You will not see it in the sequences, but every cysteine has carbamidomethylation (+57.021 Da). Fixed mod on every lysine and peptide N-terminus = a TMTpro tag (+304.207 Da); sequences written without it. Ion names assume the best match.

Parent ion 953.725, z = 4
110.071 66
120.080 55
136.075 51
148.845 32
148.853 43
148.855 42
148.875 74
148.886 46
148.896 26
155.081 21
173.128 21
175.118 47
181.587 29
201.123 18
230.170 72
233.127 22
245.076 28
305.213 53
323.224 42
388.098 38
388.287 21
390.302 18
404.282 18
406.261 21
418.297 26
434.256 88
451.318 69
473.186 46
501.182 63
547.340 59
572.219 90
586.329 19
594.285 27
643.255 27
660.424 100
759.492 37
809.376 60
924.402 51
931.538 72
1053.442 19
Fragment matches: y(1) at 175.118, y(5) at 586.329, b(1) at 434.256, b(2) at 594.285, b(4) at 809.376, b(5) at 924.402, b(6) at 1053.442, a(1) at 406.261, immonium F at 120.080, immonium Y at 136.075, cleaved tag at 305.213
Proposed sequence: ECSQDESTAAAIFTVQMDDYLGGKPVQSR (confidence 0.90)
Modified residues: only the fixed ones
Share of listed intensity explained: 28%
Bond coverage: 7 of 28
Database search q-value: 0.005
From protein: Scinderin (Scin, Q60604)
Protein's organism: Mus musculus
Order not shown by the fragments: S3-Q4, S7-K24, P25-S28

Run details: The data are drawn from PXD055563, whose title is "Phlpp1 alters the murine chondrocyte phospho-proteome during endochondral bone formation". The sample originates from Mus musculus. Sample details: material: chondrocytes; extract: total protein (unenriched); fraction: 12. The sample was digested using trypsin. The mass spectrometer used for acquisition was Orbitrap Fusion Lumos.